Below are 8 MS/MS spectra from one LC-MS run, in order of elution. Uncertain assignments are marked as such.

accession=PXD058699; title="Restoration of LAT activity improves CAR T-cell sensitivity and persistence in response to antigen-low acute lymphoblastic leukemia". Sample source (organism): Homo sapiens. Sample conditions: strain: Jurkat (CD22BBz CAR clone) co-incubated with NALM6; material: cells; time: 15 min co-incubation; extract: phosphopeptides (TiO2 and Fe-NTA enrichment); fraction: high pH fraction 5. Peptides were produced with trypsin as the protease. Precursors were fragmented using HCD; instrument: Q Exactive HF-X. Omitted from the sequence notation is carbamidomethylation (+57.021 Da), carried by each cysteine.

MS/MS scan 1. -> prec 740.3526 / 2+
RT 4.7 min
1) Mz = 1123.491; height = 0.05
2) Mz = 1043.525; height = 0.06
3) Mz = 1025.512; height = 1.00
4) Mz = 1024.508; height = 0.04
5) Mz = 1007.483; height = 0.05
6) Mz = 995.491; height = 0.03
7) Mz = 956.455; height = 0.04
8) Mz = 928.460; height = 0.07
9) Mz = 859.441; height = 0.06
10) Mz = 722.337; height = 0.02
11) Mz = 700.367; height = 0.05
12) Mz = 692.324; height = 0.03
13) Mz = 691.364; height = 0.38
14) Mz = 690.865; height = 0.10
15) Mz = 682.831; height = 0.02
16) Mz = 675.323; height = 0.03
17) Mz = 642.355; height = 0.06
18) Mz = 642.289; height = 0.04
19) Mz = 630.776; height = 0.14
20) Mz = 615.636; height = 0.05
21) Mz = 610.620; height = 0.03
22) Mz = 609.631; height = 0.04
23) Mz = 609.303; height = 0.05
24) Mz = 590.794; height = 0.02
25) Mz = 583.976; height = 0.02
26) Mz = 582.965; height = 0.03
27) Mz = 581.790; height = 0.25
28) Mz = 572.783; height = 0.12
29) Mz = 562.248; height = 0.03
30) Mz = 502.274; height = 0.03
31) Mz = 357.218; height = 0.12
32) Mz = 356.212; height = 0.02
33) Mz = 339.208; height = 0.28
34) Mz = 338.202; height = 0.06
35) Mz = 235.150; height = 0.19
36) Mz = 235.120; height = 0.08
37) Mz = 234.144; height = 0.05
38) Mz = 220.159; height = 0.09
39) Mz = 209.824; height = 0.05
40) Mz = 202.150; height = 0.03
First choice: SK[Label:2H(4)]HPS[Phospho]GSNVSFSR[Label:13C(6)] (moderate)
Measured neutral mass: 1478.691 Da
What each peak is:
502.27  y4+
859.44  y8+
1123.49  y10+
562.25  y10++
630.78  y11++
220.16  b2+
357.22  b3+
928.46  y9-H3PO4+
1025.51  y10-H3PO4+
581.79  y11-H3PO4++
202.15  b2-H2O+
339.21  b3-H2O+
691.36  parent-H3PO4++
235.12  internal HP

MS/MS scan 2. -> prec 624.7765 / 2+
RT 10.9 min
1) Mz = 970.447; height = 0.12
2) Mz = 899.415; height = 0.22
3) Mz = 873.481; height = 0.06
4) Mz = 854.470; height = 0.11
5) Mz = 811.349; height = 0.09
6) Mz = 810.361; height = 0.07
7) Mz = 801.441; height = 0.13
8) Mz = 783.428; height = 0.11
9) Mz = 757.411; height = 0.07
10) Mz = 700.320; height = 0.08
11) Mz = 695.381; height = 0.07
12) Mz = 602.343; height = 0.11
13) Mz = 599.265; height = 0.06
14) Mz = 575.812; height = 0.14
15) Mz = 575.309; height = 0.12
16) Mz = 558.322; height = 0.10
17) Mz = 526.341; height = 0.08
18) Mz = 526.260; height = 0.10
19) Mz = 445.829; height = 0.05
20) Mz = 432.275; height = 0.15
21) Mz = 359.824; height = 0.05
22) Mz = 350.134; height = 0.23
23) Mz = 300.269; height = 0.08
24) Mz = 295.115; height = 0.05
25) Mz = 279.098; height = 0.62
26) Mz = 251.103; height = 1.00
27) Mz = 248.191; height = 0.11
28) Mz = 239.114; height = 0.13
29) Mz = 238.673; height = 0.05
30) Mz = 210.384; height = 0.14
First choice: DYAAQTS[Phospho]PSPK[Label:2H(4)] (strong)
Formula: C50H74[2H]4N13O22P
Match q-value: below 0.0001
Measured neutral mass: 1247.538 Da
Order not shown by the fragments: D1-Y2, A4-Q5, T6-S7, P8-S9, P10-K11
What each peak is:
248.19  y2+
432.28  y4+
700.32  y6+
899.42  y8+
970.45  y9+
279.10  b2+
350.13  b3+
602.34  y6-H3PO4+
810.36  y7-H2O+
811.35  y7-NH3+
801.44  y8-H3PO4+
251.10  a2+

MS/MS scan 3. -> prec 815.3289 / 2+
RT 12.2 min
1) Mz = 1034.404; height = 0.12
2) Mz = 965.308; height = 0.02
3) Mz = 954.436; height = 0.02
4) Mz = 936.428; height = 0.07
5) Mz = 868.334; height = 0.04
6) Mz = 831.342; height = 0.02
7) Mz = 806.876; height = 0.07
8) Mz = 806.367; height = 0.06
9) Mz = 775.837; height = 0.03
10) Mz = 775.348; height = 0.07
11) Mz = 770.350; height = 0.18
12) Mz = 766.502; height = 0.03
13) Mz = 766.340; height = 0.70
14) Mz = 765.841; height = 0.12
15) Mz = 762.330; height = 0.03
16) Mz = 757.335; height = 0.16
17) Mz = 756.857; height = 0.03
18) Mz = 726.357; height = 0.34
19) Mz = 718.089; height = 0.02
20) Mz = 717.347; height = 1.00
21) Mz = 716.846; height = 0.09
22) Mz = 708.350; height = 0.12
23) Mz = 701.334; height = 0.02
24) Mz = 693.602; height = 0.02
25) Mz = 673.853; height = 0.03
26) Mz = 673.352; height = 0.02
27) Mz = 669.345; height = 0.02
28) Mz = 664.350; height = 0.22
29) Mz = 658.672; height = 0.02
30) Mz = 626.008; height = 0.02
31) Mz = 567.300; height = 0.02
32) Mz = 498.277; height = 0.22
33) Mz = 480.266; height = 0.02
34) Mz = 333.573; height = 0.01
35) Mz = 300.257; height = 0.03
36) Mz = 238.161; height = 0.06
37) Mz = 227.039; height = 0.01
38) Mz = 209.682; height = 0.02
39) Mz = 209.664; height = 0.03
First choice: SGSYSGR[Label:13C(6)]S[Phospho]PS[Phospho]PYGR[Label:13C(6)] (strong)
Formula: C49[13C]12H94N20O28P2
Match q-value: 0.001
Measured neutral mass: 1628.643 Da
Order not shown by the fragments: S1-R7, P9-S10, P11-Y12, G13-R14
What each peak is:
238.16  y2+
498.28  y4+
762.33  y6+
701.33  b7+
868.33  b8+
480.27  y4-H2O+
567.30  y5-H3PO4+
664.35  y6-H3PO4+
831.34  y7-H3PO4+
770.35  b8-H3PO4+
1034.40  b10-H3PO4+
766.34  parent-H3PO4++

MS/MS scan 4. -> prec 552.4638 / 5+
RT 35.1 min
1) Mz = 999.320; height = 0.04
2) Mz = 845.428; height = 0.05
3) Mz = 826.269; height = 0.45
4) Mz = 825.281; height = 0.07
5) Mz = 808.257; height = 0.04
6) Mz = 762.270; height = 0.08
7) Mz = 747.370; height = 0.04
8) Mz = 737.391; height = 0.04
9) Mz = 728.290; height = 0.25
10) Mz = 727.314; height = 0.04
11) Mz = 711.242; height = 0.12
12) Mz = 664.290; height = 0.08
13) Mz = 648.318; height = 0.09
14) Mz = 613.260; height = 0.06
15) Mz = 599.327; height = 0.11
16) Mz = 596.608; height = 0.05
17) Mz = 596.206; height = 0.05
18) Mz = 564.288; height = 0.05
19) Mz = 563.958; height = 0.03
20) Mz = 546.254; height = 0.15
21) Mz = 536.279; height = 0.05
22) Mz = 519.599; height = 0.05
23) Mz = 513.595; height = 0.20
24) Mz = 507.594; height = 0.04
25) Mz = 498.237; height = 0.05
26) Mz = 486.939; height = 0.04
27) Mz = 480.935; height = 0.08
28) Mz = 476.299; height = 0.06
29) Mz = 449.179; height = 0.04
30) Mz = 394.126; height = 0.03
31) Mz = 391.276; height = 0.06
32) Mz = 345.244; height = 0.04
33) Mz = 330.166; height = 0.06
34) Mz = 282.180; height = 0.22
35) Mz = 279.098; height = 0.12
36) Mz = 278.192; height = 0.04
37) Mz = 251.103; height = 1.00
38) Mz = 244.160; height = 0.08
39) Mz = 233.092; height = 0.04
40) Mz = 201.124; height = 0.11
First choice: SLELDTPSQPVNNHHAHSHT[Phospho]PVEK[Label:2H(4)] (weak); or SLELDTPSQPVNNHHAHS[Phospho]HTPVEK[Label:2H(4)] (very weak)
The fragments leave the site open.
Measured neutral mass: 2757.283 Da
What each peak is, taking the likeliest candidate:
476.30  y4+
596.61  y15+++
201.12  b2+
330.17  b3+
747.37  y13-H3PO4++
845.43  y15-H3PO4++

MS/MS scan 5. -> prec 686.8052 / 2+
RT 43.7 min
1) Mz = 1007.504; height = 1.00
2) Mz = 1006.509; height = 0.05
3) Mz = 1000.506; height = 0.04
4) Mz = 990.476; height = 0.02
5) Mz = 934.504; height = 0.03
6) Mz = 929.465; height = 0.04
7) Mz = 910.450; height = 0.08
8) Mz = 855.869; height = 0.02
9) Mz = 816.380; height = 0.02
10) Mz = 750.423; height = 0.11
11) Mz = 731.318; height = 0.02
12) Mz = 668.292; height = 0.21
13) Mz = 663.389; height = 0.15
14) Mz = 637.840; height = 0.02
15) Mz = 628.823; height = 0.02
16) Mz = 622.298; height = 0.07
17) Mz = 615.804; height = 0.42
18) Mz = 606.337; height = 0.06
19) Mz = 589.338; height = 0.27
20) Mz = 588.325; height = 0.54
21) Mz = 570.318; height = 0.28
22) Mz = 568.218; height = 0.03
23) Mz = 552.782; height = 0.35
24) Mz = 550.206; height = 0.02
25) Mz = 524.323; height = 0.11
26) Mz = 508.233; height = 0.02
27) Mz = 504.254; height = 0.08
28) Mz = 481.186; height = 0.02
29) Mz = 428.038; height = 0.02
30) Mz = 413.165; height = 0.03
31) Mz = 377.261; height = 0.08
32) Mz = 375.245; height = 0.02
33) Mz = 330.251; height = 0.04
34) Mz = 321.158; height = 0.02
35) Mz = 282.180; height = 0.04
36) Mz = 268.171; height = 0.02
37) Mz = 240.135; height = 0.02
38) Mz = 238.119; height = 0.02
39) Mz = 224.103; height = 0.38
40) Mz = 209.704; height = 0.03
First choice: TS[Phospho]PPCSPANLSR[Label:13C(6)] (moderate); or T[Phospho]SPPCSPANLSR[Label:13C(6)] (very weak)
The fragments leave the site open.
Measured neutral mass: 1371.596 Da
What each peak is, taking the likeliest candidate:
268.17  y2+
663.39  y6+
750.42  y7+
910.45  y8+
1007.50  y9+
504.25  y9++
552.78  y10++
990.48  y9-NH3+

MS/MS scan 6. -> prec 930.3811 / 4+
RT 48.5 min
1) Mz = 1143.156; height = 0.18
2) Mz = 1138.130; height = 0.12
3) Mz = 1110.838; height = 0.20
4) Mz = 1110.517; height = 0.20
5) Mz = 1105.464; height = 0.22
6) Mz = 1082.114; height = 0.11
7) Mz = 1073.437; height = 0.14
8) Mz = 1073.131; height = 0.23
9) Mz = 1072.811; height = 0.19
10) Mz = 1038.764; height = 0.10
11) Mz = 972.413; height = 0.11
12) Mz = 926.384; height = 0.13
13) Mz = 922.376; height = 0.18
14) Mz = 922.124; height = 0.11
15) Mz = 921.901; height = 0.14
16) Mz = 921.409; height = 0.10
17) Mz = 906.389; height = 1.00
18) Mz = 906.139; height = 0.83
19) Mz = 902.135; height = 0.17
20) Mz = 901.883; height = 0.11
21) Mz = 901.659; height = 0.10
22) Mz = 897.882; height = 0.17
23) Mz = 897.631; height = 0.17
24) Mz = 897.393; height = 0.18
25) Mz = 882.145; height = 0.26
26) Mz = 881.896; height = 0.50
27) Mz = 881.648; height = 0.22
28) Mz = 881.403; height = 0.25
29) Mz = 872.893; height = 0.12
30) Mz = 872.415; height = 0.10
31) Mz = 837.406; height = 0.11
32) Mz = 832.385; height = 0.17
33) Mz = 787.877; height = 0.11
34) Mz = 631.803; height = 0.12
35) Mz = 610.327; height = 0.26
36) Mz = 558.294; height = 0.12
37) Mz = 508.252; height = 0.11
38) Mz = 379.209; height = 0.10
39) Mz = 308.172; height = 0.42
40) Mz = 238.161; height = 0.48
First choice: unassigned
Measured neutral mass: 3717.495 Da

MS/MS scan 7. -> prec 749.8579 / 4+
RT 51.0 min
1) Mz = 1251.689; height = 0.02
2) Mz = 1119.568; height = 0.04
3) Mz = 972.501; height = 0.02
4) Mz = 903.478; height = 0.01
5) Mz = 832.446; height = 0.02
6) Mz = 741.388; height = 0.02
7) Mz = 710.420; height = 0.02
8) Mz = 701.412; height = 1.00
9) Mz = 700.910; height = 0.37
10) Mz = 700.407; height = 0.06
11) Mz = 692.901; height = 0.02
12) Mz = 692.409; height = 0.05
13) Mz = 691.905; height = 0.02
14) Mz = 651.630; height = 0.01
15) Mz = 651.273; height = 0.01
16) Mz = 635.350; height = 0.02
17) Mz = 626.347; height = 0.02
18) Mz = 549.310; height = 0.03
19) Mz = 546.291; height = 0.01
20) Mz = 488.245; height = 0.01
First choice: S[Phospho]PR[Label:13C(6)]PQQDPAR[Label:13C(6)]PQEPTM[Oxidation]PPPETPSEGR[Label:13C(6)] (weak)
Measured neutral mass: 2995.402 Da
What each peak is:
488.25  y9++
741.39  b13-H3PO4++

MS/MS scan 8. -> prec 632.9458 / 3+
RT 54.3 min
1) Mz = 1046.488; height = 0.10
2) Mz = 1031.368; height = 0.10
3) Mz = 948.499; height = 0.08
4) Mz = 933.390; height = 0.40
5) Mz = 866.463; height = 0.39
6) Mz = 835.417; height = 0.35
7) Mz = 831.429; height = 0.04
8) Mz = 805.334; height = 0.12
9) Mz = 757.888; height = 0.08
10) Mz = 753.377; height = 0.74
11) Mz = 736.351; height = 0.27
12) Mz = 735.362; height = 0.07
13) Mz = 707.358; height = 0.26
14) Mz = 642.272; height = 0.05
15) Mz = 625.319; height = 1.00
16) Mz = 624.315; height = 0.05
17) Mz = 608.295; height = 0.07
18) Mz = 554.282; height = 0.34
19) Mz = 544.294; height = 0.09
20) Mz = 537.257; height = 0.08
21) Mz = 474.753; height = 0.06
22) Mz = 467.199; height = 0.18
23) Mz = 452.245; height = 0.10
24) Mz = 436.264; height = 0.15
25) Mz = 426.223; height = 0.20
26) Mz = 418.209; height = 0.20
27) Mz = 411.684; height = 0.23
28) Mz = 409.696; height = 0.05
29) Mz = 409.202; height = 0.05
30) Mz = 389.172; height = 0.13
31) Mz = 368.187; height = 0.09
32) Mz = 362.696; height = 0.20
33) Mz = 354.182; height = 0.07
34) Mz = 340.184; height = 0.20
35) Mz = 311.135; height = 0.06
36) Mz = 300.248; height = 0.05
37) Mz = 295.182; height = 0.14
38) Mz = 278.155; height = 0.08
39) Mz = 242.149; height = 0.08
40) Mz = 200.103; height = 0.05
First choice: S[Phospho]VSR[Label:13C(6)]GS[Phospho]YQLQAQMNR[Label:13C(6)] (very weak); or SVS[Phospho]R[Label:13C(6)]GS[Phospho]YQLQAQMNR[Label:13C(6)] (very weak); or S[Phospho]VS[Phospho]R[Label:13C(6)]GSYQLQAQMNR[Label:13C(6)] (very weak)
The fragments leave the site open.
Measured neutral mass: 1895.816 Da
What each peak is, taking the likeliest candidate:
295.18  y2+
426.22  y3+
554.28  y4+
625.32  y5+
753.38  y6+
866.46  y7+
1031.37  b8+
278.16  y2-NH3+
537.26  y4-NH3+
608.30  y5-NH3+
736.35  y6-NH3+
642.27  b6-H3PO4+
805.33  b7-H3PO4+
933.39  b8-H3PO4+
467.20  b8-H3PO4++
200.10  internal QA
242.15  internal QL